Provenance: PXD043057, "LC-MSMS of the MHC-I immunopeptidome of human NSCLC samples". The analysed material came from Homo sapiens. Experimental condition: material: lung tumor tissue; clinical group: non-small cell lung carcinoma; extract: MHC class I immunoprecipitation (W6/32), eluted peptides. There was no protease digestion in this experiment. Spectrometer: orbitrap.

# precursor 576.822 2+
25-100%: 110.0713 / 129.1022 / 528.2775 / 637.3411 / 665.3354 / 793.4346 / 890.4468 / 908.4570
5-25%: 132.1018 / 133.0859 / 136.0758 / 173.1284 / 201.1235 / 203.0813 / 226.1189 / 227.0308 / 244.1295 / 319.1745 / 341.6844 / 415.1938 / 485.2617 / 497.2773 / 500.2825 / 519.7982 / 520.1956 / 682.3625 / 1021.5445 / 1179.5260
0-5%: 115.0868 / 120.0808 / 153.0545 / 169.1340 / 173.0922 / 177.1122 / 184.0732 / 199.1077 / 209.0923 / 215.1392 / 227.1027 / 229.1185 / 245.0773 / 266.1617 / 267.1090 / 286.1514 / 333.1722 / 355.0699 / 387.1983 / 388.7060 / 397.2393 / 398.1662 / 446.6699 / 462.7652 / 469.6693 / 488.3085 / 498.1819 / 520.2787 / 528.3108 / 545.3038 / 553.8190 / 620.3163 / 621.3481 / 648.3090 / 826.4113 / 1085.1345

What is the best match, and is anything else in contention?
REEIHKDLL
Confidence: 99%

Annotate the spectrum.
* 908.4570 = b_7+
* 793.4346 = b_6+
* 665.3354 = b_5+
* 110.0713 = Imm-H
* 528.2775 = b_4+
* 637.3411 = a_5+
* 890.4468 = b_7-H2O+
* 415.1938 = b_3+
* 1021.5445 = b_8+
* 201.1235 = int(DL-CO)
* 500.2825 = a_4+
* 132.1018 = y_1+
* 244.1295 = int(KD)
* 333.1722 = b_5++
* 488.3085 = y_4+
* 286.1514 = b_2+
* 398.1662 = b_3-NH3+
* 388.7060 = b_6-NH3++
* 387.1983 = a_3+
* 266.1617 = int(HK)
* 229.1185 = int(DL)
* 648.3090 = b_5-NH3+

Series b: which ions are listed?
b2, b3, b4, b5, b6, b7 and b8.

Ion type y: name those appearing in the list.
y1 and y4.